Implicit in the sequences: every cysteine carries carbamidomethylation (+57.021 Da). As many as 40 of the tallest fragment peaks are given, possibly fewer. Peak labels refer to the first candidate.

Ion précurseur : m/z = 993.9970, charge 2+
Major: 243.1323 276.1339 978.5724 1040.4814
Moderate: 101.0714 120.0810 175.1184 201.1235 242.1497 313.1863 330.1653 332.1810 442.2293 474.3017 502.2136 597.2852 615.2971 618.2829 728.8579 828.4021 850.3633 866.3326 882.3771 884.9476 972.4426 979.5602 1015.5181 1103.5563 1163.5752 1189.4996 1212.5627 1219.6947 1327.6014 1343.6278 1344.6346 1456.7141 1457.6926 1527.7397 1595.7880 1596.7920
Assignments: b15 2+ = 828.4021, y3 = 332.1810, b16 2+ = 884.9476, b6 = 615.2971, y4-H2O = 442.2293, b2 = 201.1235, b13 2+ = 728.8579, b9 = 972.4426, int(QIA) = 313.1863, b12 13C = 1344.6346, b14 = 1527.7397, b13 = 1456.7141, b12 = 1343.6278, imm(Q) = 101.0714, b3 = 330.1653, b6-H2O = 597.2852, b5 = 502.2136
Candidates:
  SLEGDLEDLKDQIAQLEA (confidence 0.99)
Chemical formula: C84H139N21O34 | Precursor mass error: +0.1 ppm | Matched intensity: 39% | Backbone bonds with an ion: 10 of 17 | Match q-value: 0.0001 | Protein match: Lamin-B1 (LMNB1, P20700) | Position in protein: 158-175 | Taxon: Homo sapiens | Peptide ends: one end was not made by the enzyme | Residues the ladder does not order: S1-L2, G4-D5, E7-L9, K10-Q12, E17-A18

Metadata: The biological material was derived from Homo sapiens. The sample: material: tracheal aspirate; clinical group: intubated premature infant with lung injury. The digest was prepared with trypsin. Fragmentation by HCD; spectra measured on Q Exactive.